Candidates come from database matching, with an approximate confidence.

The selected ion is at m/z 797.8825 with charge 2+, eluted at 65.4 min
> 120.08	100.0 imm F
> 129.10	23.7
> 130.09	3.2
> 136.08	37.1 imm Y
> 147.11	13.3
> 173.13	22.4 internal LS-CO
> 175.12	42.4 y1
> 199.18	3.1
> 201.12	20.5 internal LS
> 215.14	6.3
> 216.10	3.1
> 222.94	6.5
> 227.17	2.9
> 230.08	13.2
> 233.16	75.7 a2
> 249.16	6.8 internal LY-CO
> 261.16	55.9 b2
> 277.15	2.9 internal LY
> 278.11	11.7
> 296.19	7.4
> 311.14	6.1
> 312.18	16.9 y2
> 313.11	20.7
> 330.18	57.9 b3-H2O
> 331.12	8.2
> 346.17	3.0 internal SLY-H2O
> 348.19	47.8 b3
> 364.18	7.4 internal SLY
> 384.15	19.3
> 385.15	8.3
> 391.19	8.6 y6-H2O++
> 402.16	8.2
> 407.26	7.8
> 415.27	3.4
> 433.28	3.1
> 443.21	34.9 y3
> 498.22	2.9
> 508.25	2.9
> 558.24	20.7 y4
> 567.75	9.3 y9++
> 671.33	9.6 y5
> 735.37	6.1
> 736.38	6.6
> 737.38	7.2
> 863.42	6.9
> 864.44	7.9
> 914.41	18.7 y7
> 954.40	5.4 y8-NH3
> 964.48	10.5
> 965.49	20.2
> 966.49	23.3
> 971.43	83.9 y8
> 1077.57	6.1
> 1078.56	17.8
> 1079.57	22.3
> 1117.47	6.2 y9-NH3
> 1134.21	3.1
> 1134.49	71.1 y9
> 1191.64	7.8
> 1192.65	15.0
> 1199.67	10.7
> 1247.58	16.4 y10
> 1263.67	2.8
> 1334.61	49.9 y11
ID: FLSLYGDQLDMHR
Confidence: 99%
Molecular formula: C71H107N19O21S
Precursor mass error: -6.6 ppm
Share of listed intensity explained: 70%
Backbone bonds with an ion: 10 of 12
Species: Mus musculus
Residues whose order the peaks leave open: F1-L2, D7-Q8
Probable second peptide in the scan: DNTALLTQVQTTMR, charge 2, m/z 796.41; its peaks: b2 230.08, b3 331.12, b4 402.16, y4 508.25, y8 964.48, y9 1077.57

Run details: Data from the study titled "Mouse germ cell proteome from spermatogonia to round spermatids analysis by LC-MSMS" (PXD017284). Sample: Mus musculus. The digestion used trypsin. The instrument was Q Exactive HF, and the fragmentation method was HCD.